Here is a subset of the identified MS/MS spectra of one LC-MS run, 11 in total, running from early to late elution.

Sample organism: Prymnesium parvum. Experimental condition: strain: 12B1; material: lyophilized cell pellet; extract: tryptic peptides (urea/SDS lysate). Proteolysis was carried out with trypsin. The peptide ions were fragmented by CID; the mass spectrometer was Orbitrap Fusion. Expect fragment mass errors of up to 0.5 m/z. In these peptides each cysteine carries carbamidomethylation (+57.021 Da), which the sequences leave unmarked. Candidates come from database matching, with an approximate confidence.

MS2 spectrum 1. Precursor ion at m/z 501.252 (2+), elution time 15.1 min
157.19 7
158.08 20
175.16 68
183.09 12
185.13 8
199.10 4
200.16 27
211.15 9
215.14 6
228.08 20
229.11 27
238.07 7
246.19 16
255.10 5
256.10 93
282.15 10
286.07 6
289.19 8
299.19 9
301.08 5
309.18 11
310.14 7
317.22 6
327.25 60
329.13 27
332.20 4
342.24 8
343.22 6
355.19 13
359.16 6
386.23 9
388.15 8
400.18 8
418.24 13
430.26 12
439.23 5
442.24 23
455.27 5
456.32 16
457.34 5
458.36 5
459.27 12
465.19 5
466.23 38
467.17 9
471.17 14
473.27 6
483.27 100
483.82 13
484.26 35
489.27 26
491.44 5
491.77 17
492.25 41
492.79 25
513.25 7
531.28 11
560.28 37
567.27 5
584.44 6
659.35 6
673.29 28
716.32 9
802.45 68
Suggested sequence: AQEIAAENR - 99%
Fragment ions:
157.19 7 y1-H2O
158.08 20 y1-NH3
175.16 68 y1
183.09 12 b2-NH3
185.13 8 ?
199.10 4 ?
200.16 27 b2
211.15 9 ?
215.14 6 ?
228.08 20 ?
229.11 27 ?
238.07 7 ?
246.19 16 ?
255.10 5 ?
256.10 93 ?
282.15 10 ?
286.07 6 ?
289.19 8 y2
299.19 9 ?
301.08 5 a3
309.18 11 ?
310.14 7 ?
317.22 6 ?
327.25 60 ?
329.13 27 b3
332.20 4 ?
342.24 8 ?
343.22 6 ?
355.19 13 ?
359.16 6 ?
386.23 9 ?
388.15 8 ?
400.18 8 y3-H2O
418.24 13 y3
430.26 12 ?
439.23 5 ?
442.24 23 b4
455.27 5 ?
456.32 16 ?
457.34 5 ?
458.36 5 ?
459.27 12 ?
465.19 5 ?
466.23 38 y8 2+
467.17 9 ?
471.17 14 ?
473.27 6 ?
483.27 100 ?
483.82 13 ?
484.26 35 ?
489.27 26 y4
491.44 5 ?
491.77 17 ?
492.25 41 p-H2O 2+
492.79 25 ?
513.25 7 b5
531.28 11 ?
560.28 37 y5
567.27 5 b6-NH3
584.44 6 b6
659.35 6 ?
673.29 28 y6
716.32 9 ?
802.45 68 y7

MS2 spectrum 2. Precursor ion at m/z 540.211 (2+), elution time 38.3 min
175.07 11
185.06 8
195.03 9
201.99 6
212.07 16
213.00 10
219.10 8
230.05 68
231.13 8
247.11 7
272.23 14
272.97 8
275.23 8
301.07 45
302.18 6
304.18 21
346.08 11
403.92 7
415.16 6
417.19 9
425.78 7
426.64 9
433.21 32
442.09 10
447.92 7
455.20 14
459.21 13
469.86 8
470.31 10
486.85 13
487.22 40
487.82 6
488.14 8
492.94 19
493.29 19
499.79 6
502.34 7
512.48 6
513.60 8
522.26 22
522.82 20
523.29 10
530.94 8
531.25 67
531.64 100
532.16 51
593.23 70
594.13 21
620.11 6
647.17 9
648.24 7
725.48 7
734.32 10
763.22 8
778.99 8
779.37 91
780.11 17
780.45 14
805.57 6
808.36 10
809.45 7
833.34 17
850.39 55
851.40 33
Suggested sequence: DNAWCEER - 99%
Fragment ions:
175.07 11 y1
185.06 8 ?
195.03 9 ?
201.99 6 a2
212.07 16 b2-H2O
213.00 10 ?
219.10 8 ?
230.05 68 b2
231.13 8 ?
247.11 7 ?
272.23 14 ?
272.97 8 ?
275.23 8 ?
301.07 45 b3
302.18 6 ?
304.18 21 y2
346.08 11 ?
403.92 7 ?
415.16 6 y3-H2O
417.19 9 ?
425.78 7 y6 2+
426.64 9 ?
433.21 32 y3
442.09 10 ?
447.92 7 ?
455.20 14 ?
459.21 13 a4
469.86 8 ?
470.31 10 ?
486.85 13 ?
487.22 40 b4
487.82 6 ?
488.14 8 ?
492.94 19 ?
493.29 19 ?
499.79 6 ?
502.34 7 ?
512.48 6 ?
513.60 8 ?
522.26 22 ?
522.82 20 ?
523.29 10 ?
530.94 8 ?
531.25 67 ?
531.64 100 p-H2O 2+
532.16 51 ?
593.23 70 y4
594.13 21 y4 isotope
620.11 6 ?
647.17 9 b5
648.24 7 ?
725.48 7 ?
734.32 10 ?
763.22 8 ?
778.99 8 ?
779.37 91 y5
780.11 17 ?
780.45 14 ?
805.57 6 ?
808.36 10 ?
809.45 7 ?
833.34 17 y6-NH3
850.39 55 y6
851.40 33 y6 isotope

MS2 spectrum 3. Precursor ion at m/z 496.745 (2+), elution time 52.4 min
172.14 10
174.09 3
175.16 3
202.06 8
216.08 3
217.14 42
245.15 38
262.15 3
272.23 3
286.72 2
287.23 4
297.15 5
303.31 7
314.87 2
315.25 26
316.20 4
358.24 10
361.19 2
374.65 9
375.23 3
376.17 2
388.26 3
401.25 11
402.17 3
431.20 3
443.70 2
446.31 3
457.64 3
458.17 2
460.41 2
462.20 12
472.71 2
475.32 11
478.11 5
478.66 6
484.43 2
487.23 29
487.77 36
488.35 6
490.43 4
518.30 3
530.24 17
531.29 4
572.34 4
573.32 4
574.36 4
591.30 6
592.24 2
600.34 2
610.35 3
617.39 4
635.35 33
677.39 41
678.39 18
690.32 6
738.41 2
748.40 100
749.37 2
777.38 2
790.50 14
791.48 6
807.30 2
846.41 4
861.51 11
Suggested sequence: MLLCGDGVK - 99%
Fragment ions:
172.14 10 ?
174.09 3 ?
175.16 3 ?
202.06 8 ?
216.08 3 ?
217.14 42 a2
245.15 38 b2
262.15 3 ?
272.23 3 ?
286.72 2 ?
287.23 4 ?
297.15 5 ?
303.31 7 y3
314.87 2 ?
315.25 26 ?
316.20 4 ?
358.24 10 b3
361.19 2 ?
374.65 9 y7 2+
375.23 3 ?
376.17 2 ?
388.26 3 ?
401.25 11 y4-NH3
402.17 3 y4-NH3 isotope
431.20 3 ?
443.70 2 ?
446.31 3 ?
457.64 3 ?
458.17 2 ?
460.41 2 ?
462.20 12 ?
472.71 2 ?
475.32 11 y5
478.11 5 ?
478.66 6 ?
484.43 2 ?
487.23 29 ?
487.77 36 p-H2O 2+
488.35 6 ?
490.43 4 ?
518.30 3 b4
530.24 17 ?
531.29 4 ?
572.34 4 ?
573.32 4 ?
574.36 4 ?
591.30 6 ?
592.24 2 ?
600.34 2 ?
610.35 3 ?
617.39 4 y6-H2O
635.35 33 y6
677.39 41 ?
678.39 18 ?
690.32 6 b6
738.41 2 ?
748.40 100 y7
749.37 2 y7 isotope
777.38 2 ?
790.50 14 ?
791.48 6 ?
807.30 2 ?
846.41 4 b8
861.51 11 y8

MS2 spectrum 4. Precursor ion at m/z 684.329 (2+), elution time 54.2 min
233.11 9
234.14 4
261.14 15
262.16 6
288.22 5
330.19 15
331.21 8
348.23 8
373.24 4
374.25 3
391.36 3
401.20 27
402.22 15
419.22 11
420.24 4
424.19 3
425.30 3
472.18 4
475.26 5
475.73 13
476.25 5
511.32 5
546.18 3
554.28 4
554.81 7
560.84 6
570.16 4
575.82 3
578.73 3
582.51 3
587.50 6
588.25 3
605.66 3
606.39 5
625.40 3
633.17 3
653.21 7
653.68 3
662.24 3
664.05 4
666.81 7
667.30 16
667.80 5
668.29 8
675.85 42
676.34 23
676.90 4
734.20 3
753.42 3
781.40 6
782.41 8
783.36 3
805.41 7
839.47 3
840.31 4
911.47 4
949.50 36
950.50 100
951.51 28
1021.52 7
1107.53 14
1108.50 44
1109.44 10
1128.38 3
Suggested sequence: LFSAPANGGEYGGK - 99%
Fragment ions:
233.11 9 a2
234.14 4 ?
261.14 15 y3 or b2
262.16 6 ?
288.22 5 ?
330.19 15 b3-H2O
331.21 8 ?
348.23 8 b3
373.24 4 ?
374.25 3 ?
391.36 3 ?
401.20 27 b4-H2O
402.22 15 ?
419.22 11 b4
420.24 4 ?
424.19 3 y4
425.30 3 ?
472.18 4 ?
475.26 5 y10 2+
475.73 13 ?
476.25 5 ?
511.32 5 ?
546.18 3 ?
554.28 4 ?
554.81 7 ?
560.84 6 ?
570.16 4 ?
575.82 3 ?
578.73 3 ?
582.51 3 ?
587.50 6 ?
588.25 3 ?
605.66 3 ?
606.39 5 ?
625.40 3 ?
633.17 3 ?
653.21 7 ?
653.68 3 ?
662.24 3 ?
664.05 4 ?
666.81 7 ?
667.30 16 y7
667.80 5 ?
668.29 8 ?
675.85 42 ?
676.34 23 ?
676.90 4 ?
734.20 3 ?
753.42 3 ?
781.40 6 y8
782.41 8 ?
783.36 3 ?
805.41 7 ?
839.47 3 ?
840.31 4 ?
911.47 4 ?
949.50 36 y10
950.50 100 ?
951.51 28 ?
1021.52 7 ?
1107.53 14 y12 or b11
1108.50 44 ?
1109.44 10 ?
1128.38 3 ?

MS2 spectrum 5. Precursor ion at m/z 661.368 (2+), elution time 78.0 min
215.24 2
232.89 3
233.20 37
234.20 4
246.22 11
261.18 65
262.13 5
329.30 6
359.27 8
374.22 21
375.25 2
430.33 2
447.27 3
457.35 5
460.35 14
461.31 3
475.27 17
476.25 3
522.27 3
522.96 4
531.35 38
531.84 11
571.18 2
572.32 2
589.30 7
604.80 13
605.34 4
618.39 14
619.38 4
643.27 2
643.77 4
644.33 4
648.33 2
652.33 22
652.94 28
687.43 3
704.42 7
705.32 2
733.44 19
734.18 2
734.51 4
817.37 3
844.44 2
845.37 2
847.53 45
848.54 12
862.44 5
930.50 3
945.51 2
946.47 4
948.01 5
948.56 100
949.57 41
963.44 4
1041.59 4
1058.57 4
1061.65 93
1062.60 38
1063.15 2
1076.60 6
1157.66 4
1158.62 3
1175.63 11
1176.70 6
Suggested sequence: LFITNDSATIVK - 99%
Fragment ions:
215.24 2 ?
232.89 3 ?
233.20 37 a2
234.20 4 ?
246.22 11 y2
261.18 65 b2
262.13 5 ?
329.30 6 ?
359.27 8 y3
374.22 21 b3
375.25 2 b3 isotope
430.33 2 ?
447.27 3 a4
457.35 5 b4-H2O
460.35 14 y4
461.31 3 y4 isotope
475.27 17 b4
476.25 3 b4 isotope
522.27 3 ?
522.96 4 ?
531.35 38 y5
531.84 11 ?
571.18 2 ?
572.32 2 b5-NH3
589.30 7 b5
604.80 13 y11 2+
605.34 4 ?
618.39 14 y6
619.38 4 y6 isotope
643.27 2 ?
643.77 4 ?
644.33 4 ?
648.33 2 ?
652.33 22 p-H2O 2+
652.94 28 ?
687.43 3 b6-NH3
704.42 7 b6
705.32 2 b6 isotope
733.44 19 y7
734.18 2 ?
734.51 4 ?
817.37 3 ?
844.44 2 b8-H2O
845.37 2 b8-NH3
847.53 45 y8
848.54 12 y8 isotope
862.44 5 b8
930.50 3 y9-H2O
945.51 2 b9-H2O
946.47 4 b9-NH3
948.01 5 ?
948.56 100 y9
949.57 41 y9 isotope
963.44 4 b9
1041.59 4 ?
1058.57 4 b10-H2O
1061.65 93 y10
1062.60 38 y10 isotope
1063.15 2 ?
1076.60 6 b10
1157.66 4 b11-H2O
1158.62 3 ?
1175.63 11 b11
1176.70 6 b11 isotope

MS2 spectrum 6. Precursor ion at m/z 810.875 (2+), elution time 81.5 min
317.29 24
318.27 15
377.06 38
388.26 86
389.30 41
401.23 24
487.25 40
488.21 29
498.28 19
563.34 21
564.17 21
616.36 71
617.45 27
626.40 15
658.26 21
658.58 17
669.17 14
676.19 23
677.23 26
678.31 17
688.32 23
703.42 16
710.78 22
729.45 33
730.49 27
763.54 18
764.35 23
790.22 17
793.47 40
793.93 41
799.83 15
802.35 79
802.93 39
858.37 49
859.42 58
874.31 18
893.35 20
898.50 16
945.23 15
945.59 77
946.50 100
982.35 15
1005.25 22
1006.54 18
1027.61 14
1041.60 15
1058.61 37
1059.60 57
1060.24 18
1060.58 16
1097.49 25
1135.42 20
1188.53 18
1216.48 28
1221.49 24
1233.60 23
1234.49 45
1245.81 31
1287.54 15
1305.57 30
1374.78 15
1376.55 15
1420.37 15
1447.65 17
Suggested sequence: CSEGELSELEVAAAR - 99%
Fragment ions:
317.29 24 y3
318.27 15 ?
377.06 38 b3
388.26 86 y4
389.30 41 ?
401.23 24 ?
487.25 40 y5
488.21 29 ?
498.28 19 ?
563.34 21 b5
564.17 21 ?
616.36 71 y6
617.45 27 y6 isotope
626.40 15 ?
658.26 21 b6-H2O
658.58 17 ?
669.17 14 ?
676.19 23 b6
677.23 26 ?
678.31 17 ?
688.32 23 ?
703.42 16 ?
710.78 22 ?
729.45 33 y7
730.49 27 ?
763.54 18 ?
764.35 23 ?
790.22 17 ?
793.47 40 ?
793.93 41 ?
799.83 15 ?
802.35 79 p-H2O 2+
802.93 39 ?
858.37 49 y8
859.42 58 ?
874.31 18 b8-H2O
893.35 20 ?
898.50 16 ?
945.23 15 ?
945.59 77 y9
946.50 100 ?
982.35 15 ?
1005.25 22 ?
1006.54 18 ?
1027.61 14 ?
1041.60 15 y10-NH3
1058.61 37 y10
1059.60 57 ?
1060.24 18 ?
1060.58 16 ?
1097.49 25 ?
1135.42 20 ?
1188.53 18 ?
1216.48 28 ?
1221.49 24 ?
1233.60 23 b11
1234.49 45 ?
1245.81 31 ?
1287.54 15 ?
1305.57 30 ?
1374.78 15 ?
1376.55 15 ?
1420.37 15 ?
1447.65 17 ?

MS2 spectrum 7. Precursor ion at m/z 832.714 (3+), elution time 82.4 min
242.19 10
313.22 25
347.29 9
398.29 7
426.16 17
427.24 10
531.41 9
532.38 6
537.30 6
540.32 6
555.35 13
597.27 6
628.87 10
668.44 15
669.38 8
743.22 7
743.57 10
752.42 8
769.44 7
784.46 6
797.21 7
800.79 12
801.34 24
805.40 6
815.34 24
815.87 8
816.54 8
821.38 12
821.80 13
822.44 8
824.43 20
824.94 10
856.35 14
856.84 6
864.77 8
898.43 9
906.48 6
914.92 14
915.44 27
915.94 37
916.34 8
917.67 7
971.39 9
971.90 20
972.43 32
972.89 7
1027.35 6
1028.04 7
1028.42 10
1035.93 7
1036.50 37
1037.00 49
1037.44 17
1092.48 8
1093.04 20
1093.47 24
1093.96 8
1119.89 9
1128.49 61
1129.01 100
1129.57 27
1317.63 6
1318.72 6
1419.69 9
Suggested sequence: LQAIELTQDGGDSLMGDDGHNGPR - 90%
Fragment ions:
242.19 10 b2
313.22 25 b3
347.29 9 ?
398.29 7 a4
426.16 17 b4 or y4-NH3
427.24 10 ?
531.41 9 ?
532.38 6 ?
537.30 6 b5-H2O
540.32 6 ?
555.35 13 b5
597.27 6 ?
628.87 10 ?
668.44 15 b6
669.38 8 b6 isotope
743.22 7 y15 2+
743.57 10 ?
752.42 8 ?
769.44 7 b7
784.46 6 ?
797.21 7 ?
800.79 12 y16 2+
801.34 24 ?
805.40 6 ?
815.34 24 b16 2+
815.87 8 ?
816.54 8 ?
821.38 12 ?
821.80 13 ?
822.44 8 ?
824.43 20 ?
824.94 10 ?
856.35 14 ?
856.84 6 ?
864.77 8 ?
898.43 9 ?
906.48 6 ?
914.92 14 y18 2+
915.44 27 ?
915.94 37 ?
916.34 8 ?
917.67 7 ?
971.39 9 ?
971.90 20 y19 2+
972.43 32 ?
972.89 7 ?
1027.35 6 ?
1028.04 7 ?
1028.42 10 ?
1035.93 7 y20 2+
1036.50 37 ?
1037.00 49 ?
1037.44 17 ?
1092.48 8 y21 2+
1093.04 20 ?
1093.47 24 ?
1093.96 8 ?
1119.89 9 ?
1128.49 61 y22 2+
1129.01 100 ?
1129.57 27 ?
1317.63 6 ?
1318.72 6 ?
1419.69 9 ?

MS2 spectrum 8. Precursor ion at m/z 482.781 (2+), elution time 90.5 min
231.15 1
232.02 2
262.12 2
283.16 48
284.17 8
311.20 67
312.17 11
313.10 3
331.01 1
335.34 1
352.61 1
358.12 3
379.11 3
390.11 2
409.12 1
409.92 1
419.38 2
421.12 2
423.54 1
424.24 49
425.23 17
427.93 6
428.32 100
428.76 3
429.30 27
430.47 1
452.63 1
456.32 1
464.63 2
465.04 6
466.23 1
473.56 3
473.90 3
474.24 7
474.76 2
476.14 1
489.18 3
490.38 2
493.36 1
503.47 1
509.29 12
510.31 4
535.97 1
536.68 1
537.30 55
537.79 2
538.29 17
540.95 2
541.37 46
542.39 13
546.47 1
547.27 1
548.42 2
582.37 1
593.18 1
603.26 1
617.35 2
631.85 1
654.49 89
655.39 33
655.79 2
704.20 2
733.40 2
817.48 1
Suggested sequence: FYLLPVGR - 99%
Fragment ions:
231.15 1 ?
232.02 2 ?
262.12 2 ?
283.16 48 a2
284.17 8 ?
311.20 67 b2
312.17 11 ?
313.10 3 ?
331.01 1 ?
335.34 1 ?
352.61 1 ?
358.12 3 ?
379.11 3 ?
390.11 2 ?
409.12 1 ?
409.92 1 ?
419.38 2 ?
421.12 2 ?
423.54 1 ?
424.24 49 b3
425.23 17 b3 isotope
427.93 6 ?
428.32 100 y4
428.76 3 ?
429.30 27 ?
430.47 1 ?
452.63 1 ?
456.32 1 ?
464.63 2 ?
465.04 6 ?
466.23 1 ?
473.56 3 ?
473.90 3 p-H2O 2+
474.24 7 ?
474.76 2 ?
476.14 1 ?
489.18 3 ?
490.38 2 ?
493.36 1 ?
503.47 1 ?
509.29 12 a4
510.31 4 ?
535.97 1 ?
536.68 1 ?
537.30 55 b4
537.79 2 ?
538.29 17 ?
540.95 2 ?
541.37 46 y5
542.39 13 y5 isotope
546.47 1 ?
547.27 1 ?
548.42 2 ?
582.37 1 ?
593.18 1 ?
603.26 1 ?
617.35 2 ?
631.85 1 ?
654.49 89 y6
655.39 33 y6 isotope
655.79 2 ?
704.20 2 ?
733.40 2 ?
817.48 1 ?

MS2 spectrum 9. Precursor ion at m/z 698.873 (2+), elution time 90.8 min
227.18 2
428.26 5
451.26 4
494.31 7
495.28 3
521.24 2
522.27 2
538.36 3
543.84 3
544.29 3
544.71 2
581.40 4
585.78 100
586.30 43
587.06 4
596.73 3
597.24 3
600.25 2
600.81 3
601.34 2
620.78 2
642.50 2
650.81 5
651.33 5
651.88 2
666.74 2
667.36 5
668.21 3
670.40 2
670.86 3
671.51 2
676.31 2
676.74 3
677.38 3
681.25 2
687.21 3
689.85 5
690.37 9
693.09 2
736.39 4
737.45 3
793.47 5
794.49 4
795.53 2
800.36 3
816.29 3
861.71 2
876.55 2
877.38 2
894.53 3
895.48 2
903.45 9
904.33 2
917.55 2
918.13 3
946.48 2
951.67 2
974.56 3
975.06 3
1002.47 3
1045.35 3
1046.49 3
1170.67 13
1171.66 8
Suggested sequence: LLPAVSDYSYLR - 99%
Fragment ions:
227.18 2 b2
428.26 5 ?
451.26 4 y3
494.31 7 b5
495.28 3 b5 isotope
521.24 2 y4-NH3
522.27 2 ?
538.36 3 y4
543.84 3 ?
544.29 3 ?
544.71 2 ?
581.40 4 b6
585.78 100 y10 2+
586.30 43 ?
587.06 4 ?
596.73 3 ?
597.24 3 ?
600.25 2 ?
600.81 3 ?
601.34 2 ?
620.78 2 ?
642.50 2 ?
650.81 5 ?
651.33 5 ?
651.88 2 ?
666.74 2 ?
667.36 5 ?
668.21 3 ?
670.40 2 ?
670.86 3 ?
671.51 2 ?
676.31 2 ?
676.74 3 ?
677.38 3 ?
681.25 2 ?
687.21 3 ?
689.85 5 p-H2O 2+
690.37 9 ?
693.09 2 ?
736.39 4 ?
737.45 3 ?
793.47 5 ?
794.49 4 ?
795.53 2 ?
800.36 3 ?
816.29 3 ?
861.71 2 ?
876.55 2 ?
877.38 2 ?
894.53 3 ?
895.48 2 ?
903.45 9 y7
904.33 2 y7 isotope
917.55 2 ?
918.13 3 ?
946.48 2 b9
951.67 2 ?
974.56 3 ?
975.06 3 ?
1002.47 3 y8
1045.35 3 ?
1046.49 3 ?
1170.67 13 y10
1171.66 8 y10 isotope

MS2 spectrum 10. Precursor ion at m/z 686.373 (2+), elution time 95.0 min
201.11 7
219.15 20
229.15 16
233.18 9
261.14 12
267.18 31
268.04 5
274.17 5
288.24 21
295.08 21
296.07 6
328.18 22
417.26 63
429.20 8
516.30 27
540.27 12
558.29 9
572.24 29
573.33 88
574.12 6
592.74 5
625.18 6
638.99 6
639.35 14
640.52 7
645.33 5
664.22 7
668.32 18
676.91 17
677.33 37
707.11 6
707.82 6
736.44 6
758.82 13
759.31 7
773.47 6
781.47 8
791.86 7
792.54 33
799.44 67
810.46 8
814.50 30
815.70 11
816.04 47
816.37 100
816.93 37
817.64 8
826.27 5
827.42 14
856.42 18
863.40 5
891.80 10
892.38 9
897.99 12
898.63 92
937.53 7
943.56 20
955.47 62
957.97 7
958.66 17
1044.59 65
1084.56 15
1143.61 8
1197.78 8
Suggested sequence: DLVTEQLGVELR - 99%
Fragment ions:
201.11 7 a2
219.15 20 ?
229.15 16 b2
233.18 9 ?
261.14 12 ?
267.18 31 ?
268.04 5 ?
274.17 5 ?
288.24 21 y2
295.08 21 ?
296.07 6 ?
328.18 22 b3
417.26 63 y3
429.20 8 b4
516.30 27 y4
540.27 12 b5-H2O
558.29 9 b5
572.24 29 y10 2+
573.33 88 y5
574.12 6 ?
592.74 5 ?
625.18 6 ?
638.99 6 ?
639.35 14 ?
640.52 7 ?
645.33 5 ?
664.22 7 ?
668.32 18 b6-H2O
676.91 17 ?
677.33 37 p-H2O 2+
707.11 6 ?
707.82 6 ?
736.44 6 ?
758.82 13 ?
759.31 7 ?
773.47 6 ?
781.47 8 b7-H2O
791.86 7 ?
792.54 33 ?
799.44 67 b7
810.46 8 ?
814.50 30 y7
815.70 11 y7 isotope
816.04 47 ?
816.37 100 ?
816.93 37 ?
817.64 8 ?
826.27 5 ?
827.42 14 ?
856.42 18 b8
863.40 5 ?
891.80 10 ?
892.38 9 ?
897.99 12 ?
898.63 92 ?
937.53 7 b9-H2O
943.56 20 y8
955.47 62 b9
957.97 7 ?
958.66 17 ?
1044.59 65 y9
1084.56 15 b10
1143.61 8 y10
1197.78 8 b11

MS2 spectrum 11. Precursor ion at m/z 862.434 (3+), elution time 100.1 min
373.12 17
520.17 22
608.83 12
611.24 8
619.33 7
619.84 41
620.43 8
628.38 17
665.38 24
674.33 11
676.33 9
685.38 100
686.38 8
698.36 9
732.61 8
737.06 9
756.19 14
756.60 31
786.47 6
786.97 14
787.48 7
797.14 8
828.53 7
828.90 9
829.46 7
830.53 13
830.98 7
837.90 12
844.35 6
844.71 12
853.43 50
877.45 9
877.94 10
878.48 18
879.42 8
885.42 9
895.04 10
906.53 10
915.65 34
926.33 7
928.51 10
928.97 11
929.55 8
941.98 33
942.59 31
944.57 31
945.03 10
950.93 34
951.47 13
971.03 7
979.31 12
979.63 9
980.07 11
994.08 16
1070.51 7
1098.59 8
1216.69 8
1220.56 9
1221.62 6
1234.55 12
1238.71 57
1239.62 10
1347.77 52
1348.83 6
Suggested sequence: ETLFRDEELTLPAQWAGPQNAAK - 90%
Fragment ions:
373.12 17 ?
520.17 22 ?
608.83 12 ?
611.24 8 ?
619.33 7 ?
619.84 41 y12 2+
620.43 8 ?
628.38 17 y6
665.38 24 b11-H2O 2+
674.33 11 b11 2+
676.33 9 y13 2+
685.38 100 y7
686.38 8 y7 isotope
698.36 9 ?
732.61 8 ?
737.06 9 ?
756.19 14 ?
756.60 31 y8
786.47 6 ?
786.97 14 ?
787.48 7 ?
797.14 8 ?
828.53 7 ?
828.90 9 ?
829.46 7 ?
830.53 13 ?
830.98 7 ?
837.90 12 ?
844.35 6 ?
844.71 12 ?
853.43 50 ?
877.45 9 ?
877.94 10 ?
878.48 18 ?
879.42 8 ?
885.42 9 ?
895.04 10 ?
906.53 10 b15-H2O 2+
915.65 34 b15 2+
926.33 7 ?
928.51 10 ?
928.97 11 ?
929.55 8 ?
941.98 33 b16-H2O 2+
942.59 31 y9
944.57 31 ?
945.03 10 ?
950.93 34 b16 2+
951.47 13 ?
971.03 7 ?
979.31 12 ?
979.63 9 b17 2+
980.07 11 ?
994.08 16 ?
1070.51 7 y10
1098.59 8 ?
1216.69 8 b10-H2O
1220.56 9 ?
1221.62 6 ?
1234.55 12 b10
1238.71 57 y12
1239.62 10 y12 isotope
1347.77 52 b11
1348.83 6 b11 isotope